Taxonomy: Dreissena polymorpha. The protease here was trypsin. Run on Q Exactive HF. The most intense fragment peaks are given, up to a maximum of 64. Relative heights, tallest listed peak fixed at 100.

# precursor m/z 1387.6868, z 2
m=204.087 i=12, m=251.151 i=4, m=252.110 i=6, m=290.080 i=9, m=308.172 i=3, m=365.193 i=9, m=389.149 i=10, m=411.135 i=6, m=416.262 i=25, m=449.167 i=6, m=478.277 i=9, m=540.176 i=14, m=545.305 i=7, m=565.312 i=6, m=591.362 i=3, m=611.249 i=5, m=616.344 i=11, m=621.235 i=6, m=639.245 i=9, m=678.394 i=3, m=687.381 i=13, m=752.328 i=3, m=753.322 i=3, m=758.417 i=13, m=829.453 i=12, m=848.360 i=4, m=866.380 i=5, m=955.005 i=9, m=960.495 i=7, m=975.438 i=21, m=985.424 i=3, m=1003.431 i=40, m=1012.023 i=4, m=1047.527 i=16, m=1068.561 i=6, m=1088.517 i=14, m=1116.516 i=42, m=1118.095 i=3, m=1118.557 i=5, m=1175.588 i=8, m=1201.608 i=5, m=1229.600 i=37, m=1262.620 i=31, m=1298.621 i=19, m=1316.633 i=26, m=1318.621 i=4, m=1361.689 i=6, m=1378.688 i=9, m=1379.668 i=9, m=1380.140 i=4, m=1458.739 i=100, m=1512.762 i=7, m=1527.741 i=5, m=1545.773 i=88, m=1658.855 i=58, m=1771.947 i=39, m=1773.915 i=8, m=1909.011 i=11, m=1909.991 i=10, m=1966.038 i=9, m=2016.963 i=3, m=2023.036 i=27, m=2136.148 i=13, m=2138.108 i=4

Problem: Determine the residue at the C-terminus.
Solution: R = arginine.

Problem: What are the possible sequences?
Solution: SYC[+57.0215]EVLGGHLLSPVSQSMAAAAEGALR (99%)

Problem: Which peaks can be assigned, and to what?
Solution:
mz,ion
416.262,y4
545.305,y5 +E
616.344,y6 +A
687.381,y7 +A
758.417,y8 +A
829.453,y9 +A
960.495,y10 +M
1047.527,y11 +S
1175.588,y12 +Q
1262.620,y13 +S
1361.689,y14 +V
1458.739,y15 +P
1545.773,y16 +S
1658.855,y17 +L
1771.947,y18 +L
1909.011,y19 +H
955.005,y19^2
1966.038,y20 +G
2023.036,y21 +G
1012.023,y21^2
2136.148,y22 +L
1068.561,y22^2
1118.095,y23^2 +V
411.135,b3 +SYC[+57.0215]
540.176,b4 +E
639.245,b5 +V
752.328,b6 +L
866.380,b8 +GG
1003.431,b9 +H
1116.516,b10 +L
1229.600,b11 +L
1316.633,b12 +S
1512.762,b14 +PV
2016.963,b19
621.235,b5-H2O
848.360,b8-H2O
985.424,b9-H2O
1298.621,b12-H2O
611.249,a5
975.438,a9
1088.517,a10
1201.608,a11
1378.688,precursor-H2O^2
251.151,int(HL)
252.110,int(GGH)
290.080,int(C[+57.0215]E)
308.172,int(GHL)
365.193,int(LGGH)
389.149,int(C[+57.0215]EV)